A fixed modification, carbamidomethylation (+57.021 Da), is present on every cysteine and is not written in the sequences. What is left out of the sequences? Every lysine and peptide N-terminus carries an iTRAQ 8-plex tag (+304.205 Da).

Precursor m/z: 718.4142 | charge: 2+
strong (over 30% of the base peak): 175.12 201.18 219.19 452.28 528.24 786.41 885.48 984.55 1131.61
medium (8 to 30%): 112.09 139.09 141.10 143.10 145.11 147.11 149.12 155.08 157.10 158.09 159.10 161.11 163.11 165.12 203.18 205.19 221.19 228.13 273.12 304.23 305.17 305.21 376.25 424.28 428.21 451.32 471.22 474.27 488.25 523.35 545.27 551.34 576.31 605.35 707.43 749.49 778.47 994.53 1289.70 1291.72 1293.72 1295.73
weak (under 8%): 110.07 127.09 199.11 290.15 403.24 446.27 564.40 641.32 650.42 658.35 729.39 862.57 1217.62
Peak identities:
112.09	imm(R-NH3)
127.09	internal GP-CO
155.08	internal GP
157.10	internal VG
158.09	y1-NH3+
175.12	y1+
199.11	internal PT
228.13	internal VGA
273.12	y2-NH3+
290.15	y2+
424.28	a1+
452.28	b1+
471.22	y4-NH3+
488.25	y4+
523.35	a2+
528.24	y5-NH3+
545.27	y5+
551.34	b2+
641.32	y6-NH3+
650.42	b3+
658.35	y6+
707.43	b4+
729.39	y7+
778.47	b5+
786.41	y8+
885.48	y9+
984.55	y10+
Sequence: FVVGAIGPTN[+0.9840]R
P(correct): 0.99
Formula: C58[13C]7H106N17[15N]O18 | Intensity explained: 49% | Cleavages seen: 9 of 10 | Protein match: Methionine synthase (METH, B7GBG7) | Residues: 111-121 | Organism: Phaeodactylum tricornutum | Stretches of unproven order: P8-T9

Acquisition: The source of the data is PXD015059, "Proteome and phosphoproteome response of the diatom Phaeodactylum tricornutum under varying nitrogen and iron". This sample is of Phaeodactylum tricornutum origin. Conditions of this sample: material: cells. Peptides were generated by digestion with trypsin. The experiment used LTQ Orbitrap Velos as its mass spectrometer.